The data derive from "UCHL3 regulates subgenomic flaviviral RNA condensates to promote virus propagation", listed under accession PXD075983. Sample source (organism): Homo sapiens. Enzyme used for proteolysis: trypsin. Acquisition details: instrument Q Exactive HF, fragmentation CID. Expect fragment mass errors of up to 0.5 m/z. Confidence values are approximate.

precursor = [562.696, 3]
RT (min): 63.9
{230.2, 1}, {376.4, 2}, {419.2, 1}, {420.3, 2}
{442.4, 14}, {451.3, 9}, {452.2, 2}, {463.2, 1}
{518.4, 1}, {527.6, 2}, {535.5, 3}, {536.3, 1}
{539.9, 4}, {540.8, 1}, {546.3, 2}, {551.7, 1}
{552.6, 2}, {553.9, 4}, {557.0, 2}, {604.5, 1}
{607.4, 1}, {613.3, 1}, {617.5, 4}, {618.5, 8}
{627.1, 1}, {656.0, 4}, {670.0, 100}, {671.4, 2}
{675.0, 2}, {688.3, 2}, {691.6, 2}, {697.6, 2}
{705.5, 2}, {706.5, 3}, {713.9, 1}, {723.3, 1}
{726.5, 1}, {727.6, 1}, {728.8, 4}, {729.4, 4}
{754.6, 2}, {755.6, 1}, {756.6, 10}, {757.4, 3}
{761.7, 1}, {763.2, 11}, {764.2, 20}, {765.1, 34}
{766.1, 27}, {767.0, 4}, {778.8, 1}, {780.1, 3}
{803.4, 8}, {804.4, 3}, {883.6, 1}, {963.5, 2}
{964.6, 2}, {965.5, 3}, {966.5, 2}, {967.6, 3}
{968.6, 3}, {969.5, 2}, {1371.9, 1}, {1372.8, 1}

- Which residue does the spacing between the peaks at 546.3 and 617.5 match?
  Between the peaks lies a gap of 71.2, matching alanine (A), for which the residue mass is 71.0.

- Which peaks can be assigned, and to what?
  451.3 y1 +K[TMTpro], 442.4 y2++ +K[TMTpro], 535.5 y4++ +AD, 656.0 y7++ +GLA, 376.4 b1 +[TMTpro]-A, 546.3 b3 +GL, 617.5 b4 +A, 803.4 b6 +AD, 618.5 b7++ or y6-H2O++, 452.2 y1 isotope, 804.4 b6 isotope

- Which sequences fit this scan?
  * [TMTpro]-AGLAADK[TMTpro]K[TMTpro] 85%
* [TMTpro]-AAAVADK[TMTpro]K[TMTpro] 15%
More than one sequence is compatible with the scan.

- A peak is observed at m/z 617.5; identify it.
  mz=617.5; ion=b4; description=the first 4 residues (AGLA), charge 1+

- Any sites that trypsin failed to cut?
  1 found, after K7.